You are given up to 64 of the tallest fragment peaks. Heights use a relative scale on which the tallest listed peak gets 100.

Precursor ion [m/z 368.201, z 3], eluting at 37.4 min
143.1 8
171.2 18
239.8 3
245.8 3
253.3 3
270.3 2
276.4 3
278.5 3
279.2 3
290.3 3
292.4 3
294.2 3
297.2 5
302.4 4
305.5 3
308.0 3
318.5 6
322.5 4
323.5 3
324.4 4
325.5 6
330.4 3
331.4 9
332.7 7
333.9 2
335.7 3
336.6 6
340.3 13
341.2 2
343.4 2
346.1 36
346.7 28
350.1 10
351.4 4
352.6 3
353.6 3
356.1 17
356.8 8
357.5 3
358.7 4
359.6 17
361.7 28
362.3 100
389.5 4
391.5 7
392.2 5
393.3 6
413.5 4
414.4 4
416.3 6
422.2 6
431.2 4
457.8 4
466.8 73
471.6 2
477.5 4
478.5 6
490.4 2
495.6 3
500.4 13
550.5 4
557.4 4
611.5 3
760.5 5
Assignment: GLTSHDVVFK
P(correct): 98%
Modified residues: none
Calculated monoisotopic mass: 1101.5819 Da
Bond coverage: 4 of 9
Protein: tRNA pseudouridine synthase B (truB, A6QGH0)
Location: 13-22
Species: Staphylococcus aureus
Peak assignments: {"y2": 294.2, "y3": 393.3, "y8++": 466.8, "b2": 171.2, "b6": 611.5, "b7++": 356.1, "b7-H2O++": 346.7, "precursor-H2O+++": 362.3}

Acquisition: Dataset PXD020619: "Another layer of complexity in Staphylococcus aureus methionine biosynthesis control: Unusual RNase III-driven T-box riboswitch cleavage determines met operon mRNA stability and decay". Origin (species): Staphylococcus aureus subsp. aureus str. Newman. Conditions of this sample: strain: Newman; material: cells; medium: chemically defined medium without methionine; treatment: methionine addition after methionine deprivation; dose: 10 mM methionine; time: 60 min after methionine addition; method: Orbitrap Elite, label-free. The digestion used trypsin. For these spectra the fragmentation method was CID. Fragments were measured at unit resolution, so match them within 0.5 m/z.